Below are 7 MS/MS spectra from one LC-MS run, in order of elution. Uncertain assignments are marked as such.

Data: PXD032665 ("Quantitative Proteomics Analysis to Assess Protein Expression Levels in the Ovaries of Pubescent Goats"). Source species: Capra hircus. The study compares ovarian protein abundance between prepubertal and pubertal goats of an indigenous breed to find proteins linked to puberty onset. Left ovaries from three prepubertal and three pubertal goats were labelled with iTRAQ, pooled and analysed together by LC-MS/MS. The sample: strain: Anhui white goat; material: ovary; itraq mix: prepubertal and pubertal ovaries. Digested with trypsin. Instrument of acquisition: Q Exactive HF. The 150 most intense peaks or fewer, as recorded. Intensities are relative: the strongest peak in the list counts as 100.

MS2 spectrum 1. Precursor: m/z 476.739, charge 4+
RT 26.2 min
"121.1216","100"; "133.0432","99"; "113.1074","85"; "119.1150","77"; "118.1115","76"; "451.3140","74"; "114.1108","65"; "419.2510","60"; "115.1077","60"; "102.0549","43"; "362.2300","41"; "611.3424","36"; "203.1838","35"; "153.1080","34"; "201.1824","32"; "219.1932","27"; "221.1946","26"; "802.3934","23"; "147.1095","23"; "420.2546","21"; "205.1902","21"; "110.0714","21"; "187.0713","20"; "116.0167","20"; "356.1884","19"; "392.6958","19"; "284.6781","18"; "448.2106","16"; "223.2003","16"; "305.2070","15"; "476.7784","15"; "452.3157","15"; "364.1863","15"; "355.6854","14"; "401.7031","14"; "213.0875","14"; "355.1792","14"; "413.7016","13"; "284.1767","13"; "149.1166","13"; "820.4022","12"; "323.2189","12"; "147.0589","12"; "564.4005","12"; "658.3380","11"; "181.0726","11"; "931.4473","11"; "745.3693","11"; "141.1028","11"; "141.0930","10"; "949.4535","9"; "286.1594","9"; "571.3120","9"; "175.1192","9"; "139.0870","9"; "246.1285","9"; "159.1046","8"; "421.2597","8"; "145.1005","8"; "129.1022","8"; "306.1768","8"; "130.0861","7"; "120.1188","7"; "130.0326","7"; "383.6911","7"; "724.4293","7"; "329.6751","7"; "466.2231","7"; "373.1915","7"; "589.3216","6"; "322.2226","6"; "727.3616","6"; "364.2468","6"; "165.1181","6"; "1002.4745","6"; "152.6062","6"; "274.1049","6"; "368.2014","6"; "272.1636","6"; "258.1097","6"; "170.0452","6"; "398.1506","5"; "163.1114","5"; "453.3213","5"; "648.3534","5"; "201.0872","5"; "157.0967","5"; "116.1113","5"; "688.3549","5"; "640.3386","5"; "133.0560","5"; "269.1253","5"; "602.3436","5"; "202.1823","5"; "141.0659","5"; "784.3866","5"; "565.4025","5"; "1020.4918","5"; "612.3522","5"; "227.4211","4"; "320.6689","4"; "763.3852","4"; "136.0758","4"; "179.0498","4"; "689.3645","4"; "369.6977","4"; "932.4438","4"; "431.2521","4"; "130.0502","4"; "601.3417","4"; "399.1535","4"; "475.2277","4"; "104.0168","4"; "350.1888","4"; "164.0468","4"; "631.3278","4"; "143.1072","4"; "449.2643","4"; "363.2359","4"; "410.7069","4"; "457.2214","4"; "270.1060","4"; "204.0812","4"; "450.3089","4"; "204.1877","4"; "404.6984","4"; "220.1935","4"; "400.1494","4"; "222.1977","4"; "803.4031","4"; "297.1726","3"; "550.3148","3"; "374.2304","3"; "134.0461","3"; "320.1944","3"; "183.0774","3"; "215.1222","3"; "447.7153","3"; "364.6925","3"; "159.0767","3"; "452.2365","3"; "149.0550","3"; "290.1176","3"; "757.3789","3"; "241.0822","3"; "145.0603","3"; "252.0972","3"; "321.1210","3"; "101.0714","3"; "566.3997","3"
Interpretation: (+304.21)-GST(-18.01)GSSGEAC(+57.02)LC(+57.02)K(+304.21)
Est. probability: 65%
Alternatives: (+304.21)-GS(-18.01)TGSSGEAC(+57.02)LC(+57.02)K(+304.21) (15%)
Ions assigned, taking the likeliest candidate: y1 +K(+304.21) 451.3140, y2 +C(+57.02) 611.3424, y2++ 306.1768, y3 +L 724.4293, b1 +(+304.21)-G 362.2300, b2 +S 449.2643, b4 +T(-18.01)G 589.3216, b6 +SS 763.3852, b7 +G 820.4022, b8 +E 949.4535, b9 +A 1020.4918, b2-H2O 431.2521, b4-H2O 571.3120, b5-H2O 658.3380, b6-H2O 745.3693, b7-H2O 802.3934, b8-H2O 931.4473, b9-H2O 1002.4745, E immonium 102.0549, C(cam) immonium 133.0432, tag reporter 113.1074, tag reporter 114.1108, tag reporter 115.1077, tag reporter 116.1113, tag reporter 118.1115, tag reporter 119.1150, tag reporter 120.1188, tag reporter 121.1216, C(cam) immonium isotope 134.0461, b1 isotope 363.2359, y1 isotope 452.3157, y1 2nd isotope 453.3213, b7-H2O isotope 803.4031, b8-H2O isotope 932.4438

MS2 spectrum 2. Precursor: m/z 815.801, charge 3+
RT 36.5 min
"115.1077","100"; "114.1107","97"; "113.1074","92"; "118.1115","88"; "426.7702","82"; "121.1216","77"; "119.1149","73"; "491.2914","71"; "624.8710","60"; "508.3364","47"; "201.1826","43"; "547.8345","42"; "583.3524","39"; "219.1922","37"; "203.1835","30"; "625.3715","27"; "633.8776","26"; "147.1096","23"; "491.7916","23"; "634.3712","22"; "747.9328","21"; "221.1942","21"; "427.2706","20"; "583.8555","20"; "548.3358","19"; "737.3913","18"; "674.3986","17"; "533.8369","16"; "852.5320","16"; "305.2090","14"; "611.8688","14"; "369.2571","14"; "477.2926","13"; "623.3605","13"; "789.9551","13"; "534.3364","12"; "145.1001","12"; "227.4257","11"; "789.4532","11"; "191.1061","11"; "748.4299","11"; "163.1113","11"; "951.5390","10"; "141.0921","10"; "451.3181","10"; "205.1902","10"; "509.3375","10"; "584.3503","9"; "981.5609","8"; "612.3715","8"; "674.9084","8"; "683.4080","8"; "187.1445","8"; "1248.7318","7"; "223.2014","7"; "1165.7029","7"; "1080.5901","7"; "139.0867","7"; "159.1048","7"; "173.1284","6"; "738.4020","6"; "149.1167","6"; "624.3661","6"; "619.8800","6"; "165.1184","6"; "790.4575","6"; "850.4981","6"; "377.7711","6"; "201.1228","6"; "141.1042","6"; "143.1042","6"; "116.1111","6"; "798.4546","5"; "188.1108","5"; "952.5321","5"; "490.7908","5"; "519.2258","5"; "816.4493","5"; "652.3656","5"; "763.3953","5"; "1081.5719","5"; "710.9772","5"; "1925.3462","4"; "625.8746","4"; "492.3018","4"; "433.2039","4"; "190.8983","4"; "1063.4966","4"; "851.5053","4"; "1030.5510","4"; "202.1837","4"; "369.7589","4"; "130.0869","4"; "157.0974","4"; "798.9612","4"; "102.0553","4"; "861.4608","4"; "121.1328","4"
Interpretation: (+304.21)-K(+304.21)DEIATVETINN(+0.98)GK(+304.21)
Est. probability: 99%
Mods: an iTRAQ 8-plex tag on the N-terminus, an iTRAQ 8-plex tag on K1, deamidation on N12 and an iTRAQ 8-plex tag on K14 | Cleavages seen: 12 of 13 | Organism: Capra hircus | Order not shown by the fragments: I10-N11
Ions assigned: y1 +K(+304.21) 451.3181, y2 +G 508.3364, y3 +N(+0.98) 623.3605, y5 +IN 850.4981, y6 +T 951.5390, y7 +E 1080.5901, b1++ +(+304.21)-K(+304.21) 369.2571, b2 +D 852.5320, b2++ 426.7702, b3 +E 981.5609, b3++ 491.2914, b4++ +I 547.8345, b5 +A 1165.7029, b5++ 583.3524, b6++ +T 633.8776, b7++ +V 683.4080, b8++ +E 747.9328, b9++ +T 798.4546, b6-H2O 1248.7318, b6-H2O++ 624.8710, b7-H2O++ 674.3986, b7-NH3++ 674.9084, b9-H2O++ 789.4532, b9-NH3++ 789.9551, TV-CO internal 173.1284, TV internal 201.1228, E immonium 102.0553, whole tag 305.2090, tag reporter 113.1074, tag reporter 114.1107, tag reporter 115.1077, tag reporter 116.1111, tag reporter 118.1115, tag reporter 119.1149, tag reporter 121.1216, b1++ isotope 369.7589, b2++ isotope 427.2706, b3++ isotope 491.7916, y2 isotope 509.3375, b4++ isotope 548.3358, b5++ isotope 583.8555, y3 isotope 624.3661, b6-H2O++ isotope 625.3715, b6-H2O++ 2nd isotope 625.8746, b8++ isotope 748.4299, b9-NH3++ isotope 790.4575, b9++ isotope 798.9612, y5 isotope 851.5053

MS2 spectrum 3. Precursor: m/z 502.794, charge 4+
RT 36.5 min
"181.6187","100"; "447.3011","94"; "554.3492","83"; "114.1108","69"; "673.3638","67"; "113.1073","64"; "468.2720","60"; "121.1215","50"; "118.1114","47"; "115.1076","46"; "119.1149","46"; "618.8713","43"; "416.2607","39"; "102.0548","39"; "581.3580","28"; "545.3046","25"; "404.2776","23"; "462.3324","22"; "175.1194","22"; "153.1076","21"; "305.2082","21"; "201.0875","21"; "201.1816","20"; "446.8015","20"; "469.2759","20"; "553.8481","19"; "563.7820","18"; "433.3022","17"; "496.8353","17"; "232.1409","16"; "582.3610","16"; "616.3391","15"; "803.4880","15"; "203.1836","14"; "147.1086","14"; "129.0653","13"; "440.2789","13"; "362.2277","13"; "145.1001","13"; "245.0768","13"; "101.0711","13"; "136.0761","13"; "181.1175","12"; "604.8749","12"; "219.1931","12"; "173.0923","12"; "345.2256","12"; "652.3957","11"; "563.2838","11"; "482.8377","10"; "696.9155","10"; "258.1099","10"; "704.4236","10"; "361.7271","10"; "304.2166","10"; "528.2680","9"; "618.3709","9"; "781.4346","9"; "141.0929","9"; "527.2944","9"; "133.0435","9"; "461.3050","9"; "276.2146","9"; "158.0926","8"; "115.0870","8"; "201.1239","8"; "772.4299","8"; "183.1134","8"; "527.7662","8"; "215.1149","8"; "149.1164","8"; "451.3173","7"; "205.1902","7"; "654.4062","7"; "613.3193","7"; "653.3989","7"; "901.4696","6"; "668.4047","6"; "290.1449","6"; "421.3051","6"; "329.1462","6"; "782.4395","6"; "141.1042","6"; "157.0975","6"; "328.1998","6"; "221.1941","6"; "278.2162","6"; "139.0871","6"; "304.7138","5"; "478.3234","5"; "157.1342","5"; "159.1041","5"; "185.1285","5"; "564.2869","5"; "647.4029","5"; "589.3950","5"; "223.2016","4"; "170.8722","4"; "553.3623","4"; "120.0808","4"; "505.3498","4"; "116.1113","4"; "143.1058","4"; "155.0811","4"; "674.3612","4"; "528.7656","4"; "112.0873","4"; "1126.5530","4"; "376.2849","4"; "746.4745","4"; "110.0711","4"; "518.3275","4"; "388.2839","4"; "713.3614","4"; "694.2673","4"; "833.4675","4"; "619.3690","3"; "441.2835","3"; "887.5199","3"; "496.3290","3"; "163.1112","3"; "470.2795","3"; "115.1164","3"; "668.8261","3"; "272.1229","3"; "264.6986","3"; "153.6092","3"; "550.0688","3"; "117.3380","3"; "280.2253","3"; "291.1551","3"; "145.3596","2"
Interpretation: unassigned

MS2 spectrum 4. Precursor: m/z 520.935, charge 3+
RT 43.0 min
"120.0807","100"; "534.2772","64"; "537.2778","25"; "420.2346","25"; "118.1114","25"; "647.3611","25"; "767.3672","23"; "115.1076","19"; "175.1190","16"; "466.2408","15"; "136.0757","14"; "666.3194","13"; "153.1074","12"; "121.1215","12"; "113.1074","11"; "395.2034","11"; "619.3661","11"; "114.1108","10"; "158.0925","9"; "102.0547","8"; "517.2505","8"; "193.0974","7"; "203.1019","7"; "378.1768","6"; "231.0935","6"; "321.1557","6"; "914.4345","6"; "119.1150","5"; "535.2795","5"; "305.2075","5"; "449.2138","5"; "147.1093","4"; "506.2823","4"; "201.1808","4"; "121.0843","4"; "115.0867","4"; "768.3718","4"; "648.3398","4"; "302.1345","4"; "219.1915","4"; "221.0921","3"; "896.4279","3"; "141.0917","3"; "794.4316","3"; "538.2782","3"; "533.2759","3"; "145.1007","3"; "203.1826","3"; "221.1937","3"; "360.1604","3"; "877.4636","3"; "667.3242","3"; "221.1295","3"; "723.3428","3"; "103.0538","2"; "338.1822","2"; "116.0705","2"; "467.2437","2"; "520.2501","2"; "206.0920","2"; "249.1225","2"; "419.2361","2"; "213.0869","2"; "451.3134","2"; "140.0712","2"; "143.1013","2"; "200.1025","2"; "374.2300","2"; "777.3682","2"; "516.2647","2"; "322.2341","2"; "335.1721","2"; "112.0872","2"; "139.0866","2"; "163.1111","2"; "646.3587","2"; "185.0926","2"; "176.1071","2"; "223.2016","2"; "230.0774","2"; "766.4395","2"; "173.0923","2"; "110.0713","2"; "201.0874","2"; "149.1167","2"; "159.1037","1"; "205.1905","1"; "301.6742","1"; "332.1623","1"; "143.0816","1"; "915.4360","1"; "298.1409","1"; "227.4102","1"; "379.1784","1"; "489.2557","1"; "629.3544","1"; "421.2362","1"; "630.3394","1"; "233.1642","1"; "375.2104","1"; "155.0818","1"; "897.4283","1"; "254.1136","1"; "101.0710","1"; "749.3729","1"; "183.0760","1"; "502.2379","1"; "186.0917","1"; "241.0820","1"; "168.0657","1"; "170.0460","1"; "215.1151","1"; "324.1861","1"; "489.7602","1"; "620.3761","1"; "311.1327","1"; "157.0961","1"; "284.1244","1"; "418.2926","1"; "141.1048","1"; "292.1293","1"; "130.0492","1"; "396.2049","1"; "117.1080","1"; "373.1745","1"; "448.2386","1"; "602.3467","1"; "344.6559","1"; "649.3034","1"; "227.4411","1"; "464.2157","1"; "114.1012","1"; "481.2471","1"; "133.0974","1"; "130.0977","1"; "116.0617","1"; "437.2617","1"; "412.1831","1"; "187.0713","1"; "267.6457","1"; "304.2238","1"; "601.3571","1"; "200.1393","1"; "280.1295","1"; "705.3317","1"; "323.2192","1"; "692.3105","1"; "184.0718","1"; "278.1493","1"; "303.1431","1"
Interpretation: (+304.21)-N(+0.98)NLFTEAAGYR
Est. probability: 95%
Mods: an iTRAQ 8-plex tag on the N-terminus and deamidation on N1 | Cleavages seen: 10 of 10 | Order not shown by the fragments: none
Ions assigned: y1 +R 175.1190, y2 +Y 338.1822, y3 +G 395.2034, y4 +A 466.2408, y5 +A 537.2778, y6 +E 666.3194, y7 +T 767.3672, y8 +F 914.4345, b1 +(+304.21)-N(+0.98) 420.2346, b2 +N 534.2772, b3 +L 647.3611, b4 +F 794.4316, y1-NH3 158.0925, y2-NH3 321.1557, y3-NH3 378.1768, y4-NH3 449.2138, y8-H2O 896.4279, b2-NH3 517.2505, b3-H2O 629.3544, b3-NH3 630.3394, b5-H2O 877.4636, a2 506.2823, a3 619.3661, a4 766.4395, AA-CO internal 115.0867, AA internal 143.0816, EA-CO internal 173.0923, EA-H2O internal 183.0760, GY-CO internal 193.0974, AAG internal 200.1025, EA internal 201.0874, GY internal 221.0921, FT-CO internal 221.1295, FT internal 249.1225, TEA-H2O internal 284.1244, AGY internal 292.1293, TEA internal 302.1345, E immonium 102.0547, R-NH3 immonium 112.0872, Y immonium 136.0757, tag reporter 113.1074, tag reporter 114.1012, tag reporter 114.1108, tag reporter 115.1076, tag reporter 117.1080, tag reporter 118.1114, tag reporter 119.1150, tag reporter 121.1215, y3-NH3 isotope 379.1784, y3 isotope 396.2049, b1 isotope 421.2362, y4 isotope 467.2437, b2 isotope 535.2795, y5 isotope 538.2782, y6 isotope 667.3242, y7 isotope 768.3718, y8-H2O isotope 897.4283, y8 isotope 915.4360

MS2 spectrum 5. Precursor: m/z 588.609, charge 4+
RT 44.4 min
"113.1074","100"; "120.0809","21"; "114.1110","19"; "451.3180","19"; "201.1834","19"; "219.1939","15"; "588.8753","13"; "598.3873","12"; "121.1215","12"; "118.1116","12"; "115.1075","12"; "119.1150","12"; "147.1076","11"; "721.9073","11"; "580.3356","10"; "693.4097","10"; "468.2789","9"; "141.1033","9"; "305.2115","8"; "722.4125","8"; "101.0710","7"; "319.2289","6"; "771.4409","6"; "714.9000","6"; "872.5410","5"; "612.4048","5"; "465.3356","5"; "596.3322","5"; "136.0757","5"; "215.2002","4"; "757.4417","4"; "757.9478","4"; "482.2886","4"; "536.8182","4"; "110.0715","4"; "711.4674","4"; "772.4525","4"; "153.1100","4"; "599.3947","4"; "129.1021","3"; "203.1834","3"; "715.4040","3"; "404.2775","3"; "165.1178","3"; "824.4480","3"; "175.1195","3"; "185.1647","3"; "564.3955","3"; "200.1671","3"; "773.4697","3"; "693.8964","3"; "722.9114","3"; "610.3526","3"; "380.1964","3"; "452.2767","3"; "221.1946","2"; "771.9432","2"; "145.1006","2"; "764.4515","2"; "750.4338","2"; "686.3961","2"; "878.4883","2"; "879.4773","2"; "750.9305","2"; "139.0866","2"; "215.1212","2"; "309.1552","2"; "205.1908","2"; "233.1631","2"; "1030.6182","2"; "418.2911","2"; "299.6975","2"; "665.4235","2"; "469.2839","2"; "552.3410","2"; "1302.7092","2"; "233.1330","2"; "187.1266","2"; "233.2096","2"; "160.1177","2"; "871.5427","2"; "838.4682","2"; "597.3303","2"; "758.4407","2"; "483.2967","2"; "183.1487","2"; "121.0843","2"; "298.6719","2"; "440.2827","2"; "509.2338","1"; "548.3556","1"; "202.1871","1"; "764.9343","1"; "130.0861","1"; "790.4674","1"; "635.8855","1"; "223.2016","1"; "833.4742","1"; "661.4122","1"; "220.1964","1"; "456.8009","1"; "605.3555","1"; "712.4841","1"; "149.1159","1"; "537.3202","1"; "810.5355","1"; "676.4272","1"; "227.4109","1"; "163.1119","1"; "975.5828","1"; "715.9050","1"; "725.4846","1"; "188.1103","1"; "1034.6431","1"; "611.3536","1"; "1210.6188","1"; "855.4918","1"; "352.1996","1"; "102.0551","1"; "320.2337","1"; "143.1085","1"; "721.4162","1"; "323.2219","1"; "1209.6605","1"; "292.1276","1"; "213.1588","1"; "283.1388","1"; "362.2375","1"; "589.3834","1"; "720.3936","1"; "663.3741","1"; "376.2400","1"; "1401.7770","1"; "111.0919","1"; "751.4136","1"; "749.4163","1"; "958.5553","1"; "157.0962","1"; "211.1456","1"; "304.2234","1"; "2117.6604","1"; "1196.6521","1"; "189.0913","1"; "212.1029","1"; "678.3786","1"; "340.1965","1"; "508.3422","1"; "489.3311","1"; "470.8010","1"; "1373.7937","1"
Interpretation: unassigned

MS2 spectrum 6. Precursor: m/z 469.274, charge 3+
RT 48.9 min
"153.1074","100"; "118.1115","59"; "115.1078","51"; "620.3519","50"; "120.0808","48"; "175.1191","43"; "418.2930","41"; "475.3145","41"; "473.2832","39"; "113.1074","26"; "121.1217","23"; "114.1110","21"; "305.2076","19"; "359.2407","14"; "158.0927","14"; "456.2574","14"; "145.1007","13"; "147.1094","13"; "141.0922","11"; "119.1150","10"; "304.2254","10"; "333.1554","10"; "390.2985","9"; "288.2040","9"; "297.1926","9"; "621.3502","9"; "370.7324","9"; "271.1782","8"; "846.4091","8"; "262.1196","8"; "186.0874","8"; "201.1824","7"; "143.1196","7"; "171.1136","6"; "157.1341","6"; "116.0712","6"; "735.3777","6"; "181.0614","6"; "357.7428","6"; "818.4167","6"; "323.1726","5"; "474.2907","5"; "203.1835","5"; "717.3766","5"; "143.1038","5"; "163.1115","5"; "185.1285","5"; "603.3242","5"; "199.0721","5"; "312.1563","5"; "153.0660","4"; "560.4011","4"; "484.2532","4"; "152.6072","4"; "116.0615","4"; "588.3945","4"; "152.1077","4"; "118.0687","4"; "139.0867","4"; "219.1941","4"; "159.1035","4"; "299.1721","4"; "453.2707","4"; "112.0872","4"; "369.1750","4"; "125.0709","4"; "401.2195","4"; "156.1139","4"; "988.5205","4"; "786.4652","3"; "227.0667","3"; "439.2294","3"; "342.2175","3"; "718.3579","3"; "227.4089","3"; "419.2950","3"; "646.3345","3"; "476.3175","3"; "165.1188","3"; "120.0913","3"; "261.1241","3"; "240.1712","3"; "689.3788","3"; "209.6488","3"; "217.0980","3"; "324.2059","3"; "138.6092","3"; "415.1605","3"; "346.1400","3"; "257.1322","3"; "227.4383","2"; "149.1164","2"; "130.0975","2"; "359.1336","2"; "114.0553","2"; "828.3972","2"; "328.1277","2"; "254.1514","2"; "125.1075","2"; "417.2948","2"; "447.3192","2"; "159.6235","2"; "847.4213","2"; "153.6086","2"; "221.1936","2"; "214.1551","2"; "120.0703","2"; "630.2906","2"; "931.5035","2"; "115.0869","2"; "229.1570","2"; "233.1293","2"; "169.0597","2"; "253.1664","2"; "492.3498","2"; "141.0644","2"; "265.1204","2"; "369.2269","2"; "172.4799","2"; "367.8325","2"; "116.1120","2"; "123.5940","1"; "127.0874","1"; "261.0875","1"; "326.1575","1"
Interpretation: (+304.21)-LGLTN(-17.03)FNAIR
Est. probability: 75%
Ions assigned: y1 +R 175.1191, y2 +I 288.2040, y3 +A 359.2407, y4 +N 473.2832, y5 +F 620.3519, y6 +N(-17.03) 717.3766, y7 +T 818.4167, y8 +L 931.5035, y9 +G 988.5205, b1 +(+304.21)-L 418.2930, b2 +G 475.3145, b3 +L 588.3945, b5 +TN(-17.03) 786.4652, y1-NH3 158.0927, y2-NH3 271.1782, y3-NH3 342.2175, y4-NH3 456.2574, y5-NH3 603.3242, a1 390.2985, a2 447.3192, a3 560.4011, GL-CO internal 143.1196, AI-CO internal 157.1341, GL internal 171.1136, TN(-17.03)-H2O internal 181.0614, AI internal 185.1285, NA internal 186.0874, TN(-17.03) internal 199.0721, FN internal 262.1196, NAI internal 299.1721, LTN(-17.03) internal 312.1563, TN(-17.03)F-H2O internal 328.1277, FNA internal 333.1554, TN(-17.03)F internal 346.1400, N(-17.03)FN internal 359.1336, GLTN(-17.03) internal 369.1750, R-NH3 immonium 112.0872, tag reporter 113.1074, tag reporter 114.1110, tag reporter 115.1078, tag reporter 116.1120, tag reporter 118.1115, tag reporter 119.1150, tag reporter 121.1217, b1 isotope 419.2950, y4 isotope 474.2907, b2 isotope 476.3175, y5 isotope 621.3502

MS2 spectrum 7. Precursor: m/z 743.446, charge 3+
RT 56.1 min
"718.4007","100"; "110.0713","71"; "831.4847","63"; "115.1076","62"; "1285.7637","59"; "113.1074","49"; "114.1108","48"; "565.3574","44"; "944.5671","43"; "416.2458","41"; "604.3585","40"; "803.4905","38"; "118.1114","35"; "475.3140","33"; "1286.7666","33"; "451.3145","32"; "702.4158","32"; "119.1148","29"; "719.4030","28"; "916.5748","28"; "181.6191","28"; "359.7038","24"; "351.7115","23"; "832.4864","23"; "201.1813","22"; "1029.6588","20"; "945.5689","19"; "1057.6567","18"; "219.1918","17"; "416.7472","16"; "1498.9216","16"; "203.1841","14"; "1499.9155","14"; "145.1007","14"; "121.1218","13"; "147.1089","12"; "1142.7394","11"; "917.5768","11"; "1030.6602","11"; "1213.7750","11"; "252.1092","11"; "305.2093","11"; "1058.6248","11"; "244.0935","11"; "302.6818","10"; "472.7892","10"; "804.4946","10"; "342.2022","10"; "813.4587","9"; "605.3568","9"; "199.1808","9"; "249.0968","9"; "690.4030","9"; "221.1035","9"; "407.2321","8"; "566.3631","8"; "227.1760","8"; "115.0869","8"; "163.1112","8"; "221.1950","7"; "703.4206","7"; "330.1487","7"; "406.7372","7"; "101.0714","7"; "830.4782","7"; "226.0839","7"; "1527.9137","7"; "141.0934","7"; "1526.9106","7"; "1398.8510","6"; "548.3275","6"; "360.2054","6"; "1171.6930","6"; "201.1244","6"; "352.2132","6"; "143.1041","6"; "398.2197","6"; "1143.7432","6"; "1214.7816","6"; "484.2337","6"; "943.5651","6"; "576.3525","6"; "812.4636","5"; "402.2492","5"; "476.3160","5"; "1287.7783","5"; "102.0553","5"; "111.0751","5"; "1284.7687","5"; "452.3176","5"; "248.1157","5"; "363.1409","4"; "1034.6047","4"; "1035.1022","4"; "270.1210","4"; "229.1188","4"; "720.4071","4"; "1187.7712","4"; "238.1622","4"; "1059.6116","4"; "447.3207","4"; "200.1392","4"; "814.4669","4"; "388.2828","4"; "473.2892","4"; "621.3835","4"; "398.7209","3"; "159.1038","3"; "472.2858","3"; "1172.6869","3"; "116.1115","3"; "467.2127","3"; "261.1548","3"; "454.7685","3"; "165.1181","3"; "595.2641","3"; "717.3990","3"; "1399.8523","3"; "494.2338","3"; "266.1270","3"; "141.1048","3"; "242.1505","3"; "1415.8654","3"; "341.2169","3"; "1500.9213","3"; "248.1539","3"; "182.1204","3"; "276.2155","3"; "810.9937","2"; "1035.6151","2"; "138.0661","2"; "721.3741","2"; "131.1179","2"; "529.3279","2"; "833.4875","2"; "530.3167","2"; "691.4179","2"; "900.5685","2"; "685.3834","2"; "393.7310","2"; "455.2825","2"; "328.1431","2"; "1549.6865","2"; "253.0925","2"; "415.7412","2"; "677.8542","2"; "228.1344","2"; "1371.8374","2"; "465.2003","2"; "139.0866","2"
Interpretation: (+304.21)-LE(+57.02)NLLLLDLQHNK(+304.21)
Est. probability: 30%
Ions assigned: y1 +K(+304.21) 451.3145, y2 +N 565.3574, y3 +H 702.4158, y3++ 351.7115, y4 +Q 830.4782, y4++ 415.7412, y5 +L 943.5651, y5++ 472.2858, y7 +LD 1171.6930, y8 +L 1284.7687, b2 +(+304.21)-LE(+57.02) 604.3585, b3 +N 718.4007, b4 +L 831.4847, b5 +L 944.5671, b6 +L 1057.6567, b8 +LD 1285.7637, b9 +L 1398.8510, b10 +Q 1526.9106, y2-NH3 548.3275, y3-NH3 685.3834, y4-H2O 812.4636, y4-NH3 813.4587, y4-NH3++ 407.2321, a3 690.4030, a4 803.4905, a5 916.5748, a6 1029.6588, LL-CO internal 199.1808, NL-CO internal 200.1392, LD-CO internal 201.1244, LL internal 227.1760, NL internal 228.1344, LD internal 229.1188, LQ internal 242.1505, HN internal 252.1092, NLL internal 341.2169, LLD internal 342.2022, LLLD internal 455.2825, DLQH internal 494.2338, Q immonium 101.0714, H immonium 110.0713, whole tag 305.2093, tag reporter 113.1074, tag reporter 114.1108, tag reporter 115.1076, tag reporter 116.1115, tag reporter 118.1114, tag reporter 119.1148, tag reporter 121.1218, H immonium isotope 111.0751, y3++ isotope 352.2132, y1 isotope 452.3176, y2 isotope 566.3631, b2 isotope 605.3568, y3 isotope 703.4206, b3 isotope 719.4030, b3 2nd isotope 720.4071, a4 isotope 804.4946, y4-NH3 isotope 814.4669, b4 isotope 832.4864, b4 2nd isotope 833.4875, a5 isotope 917.5768, b5 isotope 945.5689, a6 isotope 1030.6602, y7 isotope 1172.6869, b8 isotope 1286.7666, b8 2nd isotope 1287.7783, b9 isotope 1399.8523, b10 isotope 1527.9137